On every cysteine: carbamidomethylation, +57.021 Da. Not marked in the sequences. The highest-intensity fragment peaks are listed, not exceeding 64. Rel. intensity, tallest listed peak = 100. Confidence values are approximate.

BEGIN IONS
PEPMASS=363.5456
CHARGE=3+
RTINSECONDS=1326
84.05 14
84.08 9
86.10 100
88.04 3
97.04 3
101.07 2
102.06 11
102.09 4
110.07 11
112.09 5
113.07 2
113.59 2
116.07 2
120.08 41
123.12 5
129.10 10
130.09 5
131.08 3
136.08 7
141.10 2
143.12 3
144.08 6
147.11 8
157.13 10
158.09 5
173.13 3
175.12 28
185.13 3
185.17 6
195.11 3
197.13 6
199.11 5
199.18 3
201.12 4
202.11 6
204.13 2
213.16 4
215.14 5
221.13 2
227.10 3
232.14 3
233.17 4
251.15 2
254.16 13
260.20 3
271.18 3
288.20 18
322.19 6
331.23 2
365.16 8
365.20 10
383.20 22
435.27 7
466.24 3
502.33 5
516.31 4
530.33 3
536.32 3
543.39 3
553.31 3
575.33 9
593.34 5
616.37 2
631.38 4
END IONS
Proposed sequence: RPEIGTFLR
Confidence in the match: near certain
Modifications: none | Precursor error: +1.0 ppm | Share of listed intensity explained: 59% | Bond coverage: 7 of 8 | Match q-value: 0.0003 | Taxon: Homo sapiens
Peak assignments: 84.05 [Imm-E-18] | 86.10 [Imm-L/I] | 102.06 [Imm-E] | 112.09 [Imm-R-17] | 120.08 [Imm-F] | 158.09 [y1-17] | 175.12 [y1] | 199.11 [internal PE-28] | 227.10 [internal PE] | 254.16 [b2] | 271.18 [y2-17] | 288.20 [y2] | 383.20 [b3] | 435.27 [y3] | 536.32 [y4] | 553.31 [b5] | 575.33 [y5-18] | 593.34 [y5]

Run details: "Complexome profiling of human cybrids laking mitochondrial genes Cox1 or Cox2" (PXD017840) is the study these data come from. Material from Homo sapiens was analysed. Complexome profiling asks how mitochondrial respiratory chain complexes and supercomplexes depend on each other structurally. Conditions of this sample: run type: fraction series; strain: 143B osteosarcoma-derived cybrid; genotype: lacking mitochondrial MT-CO1 (Cox1); extract: blue-native gel slice, in-gel tryptic digest; fraction: 36. Digestion was done with trypsin. Acquired on Q Exactive with HCD.